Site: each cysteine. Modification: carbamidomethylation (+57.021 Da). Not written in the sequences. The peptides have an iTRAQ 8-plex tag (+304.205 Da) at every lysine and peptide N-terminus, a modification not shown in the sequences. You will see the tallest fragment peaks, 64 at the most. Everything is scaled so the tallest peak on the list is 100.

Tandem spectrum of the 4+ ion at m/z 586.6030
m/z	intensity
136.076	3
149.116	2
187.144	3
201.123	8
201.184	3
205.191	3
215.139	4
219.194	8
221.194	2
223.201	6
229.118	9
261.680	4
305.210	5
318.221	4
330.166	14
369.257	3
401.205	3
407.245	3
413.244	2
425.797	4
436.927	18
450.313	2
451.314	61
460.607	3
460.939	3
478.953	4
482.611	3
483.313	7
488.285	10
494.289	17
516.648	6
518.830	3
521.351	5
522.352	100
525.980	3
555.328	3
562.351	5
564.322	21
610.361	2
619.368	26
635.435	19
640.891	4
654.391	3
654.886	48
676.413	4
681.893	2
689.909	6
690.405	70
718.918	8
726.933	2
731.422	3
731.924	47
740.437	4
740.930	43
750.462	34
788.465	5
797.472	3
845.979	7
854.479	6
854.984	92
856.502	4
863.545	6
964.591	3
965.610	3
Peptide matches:
1. KLDASNAATLDIAK [confident, 99%]
Mass error: -4.6 ppm; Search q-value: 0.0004; Protein match: Transaldolase (PTTT1_LOCUS7228, A0A8J9X1Q8); Residues the ladder does not order: none
Annotated peaks:
- internal TL-CO, 187.144
- internal LD-CO, 201.123
- internal TL, 215.139
- internal LD, 229.118
- y2^2+, 261.680
- tag ion, 305.210
- y3^2+, 318.221
- internal TLD, 330.166
- b1^2+, 369.257
- b2^2+, 425.797
- y1, 451.314
- b3^2+, 483.313
- b4^2+, 518.830
- y2, 522.352
- b5^2+, 562.351
- b6-H2O^2+, 610.361
- b6^2+, 619.368
- y3, 635.435
- b7^2+, 654.886
- b8-NH3^2+, 681.893
- b8^2+, 690.405
- b9-H2O^2+, 731.924
- b9^2+, 740.930
- y4, 750.462
- b10-H2O^2+, 788.465
- b10^2+, 797.472
- b11-H2O^2+, 845.979
- b11^2+, 854.984
- y5, 863.545
- y6, 964.591
- b3, 965.610

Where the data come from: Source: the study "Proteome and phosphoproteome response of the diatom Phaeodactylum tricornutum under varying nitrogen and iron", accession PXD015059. The material is from Phaeodactylum tricornutum. Recorded for this sample: material: cells. Protease for the digest: trypsin. Mass spectrometer used: LTQ Orbitrap Velos.